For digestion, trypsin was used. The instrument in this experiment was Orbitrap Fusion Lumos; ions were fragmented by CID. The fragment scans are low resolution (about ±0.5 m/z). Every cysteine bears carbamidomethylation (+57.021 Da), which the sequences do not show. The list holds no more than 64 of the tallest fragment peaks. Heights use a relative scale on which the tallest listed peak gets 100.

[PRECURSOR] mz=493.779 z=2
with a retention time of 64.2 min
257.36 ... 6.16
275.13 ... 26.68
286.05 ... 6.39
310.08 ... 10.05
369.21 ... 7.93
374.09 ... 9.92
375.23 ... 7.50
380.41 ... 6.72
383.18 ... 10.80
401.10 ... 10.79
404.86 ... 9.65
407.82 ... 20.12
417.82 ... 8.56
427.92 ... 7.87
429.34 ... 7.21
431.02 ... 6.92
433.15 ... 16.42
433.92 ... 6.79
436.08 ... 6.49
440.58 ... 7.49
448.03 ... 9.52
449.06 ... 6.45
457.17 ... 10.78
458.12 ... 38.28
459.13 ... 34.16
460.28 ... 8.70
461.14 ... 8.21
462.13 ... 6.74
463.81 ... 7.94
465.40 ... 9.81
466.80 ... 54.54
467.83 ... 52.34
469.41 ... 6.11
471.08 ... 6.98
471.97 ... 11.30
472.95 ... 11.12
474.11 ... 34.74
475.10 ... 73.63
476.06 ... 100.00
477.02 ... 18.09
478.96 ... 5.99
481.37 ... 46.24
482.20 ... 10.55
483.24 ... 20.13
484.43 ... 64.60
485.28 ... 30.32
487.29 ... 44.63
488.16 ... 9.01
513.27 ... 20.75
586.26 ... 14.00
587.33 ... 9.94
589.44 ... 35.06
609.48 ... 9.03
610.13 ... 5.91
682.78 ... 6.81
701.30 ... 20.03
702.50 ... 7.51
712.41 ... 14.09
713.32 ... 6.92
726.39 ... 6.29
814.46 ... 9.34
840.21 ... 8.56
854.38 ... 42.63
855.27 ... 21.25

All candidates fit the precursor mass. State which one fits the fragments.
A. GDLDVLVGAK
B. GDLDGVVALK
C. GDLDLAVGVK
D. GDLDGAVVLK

Chosen: A (GDLDVLVGAK).

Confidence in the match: 0.99
Fragment assignments:
275.13	y3+
286.05	b3+
374.09	y4+
383.18	b4-H2O+
401.10	b4+
407.82	y8++
465.40	y9++
484.43	prec-H2O++
487.29	y5+
488.16	y5+ isotope
586.26	y6+
701.30	y7+
702.50	y7+ isotope
712.41	b7+
713.32	b7+ isotope
814.46	y8+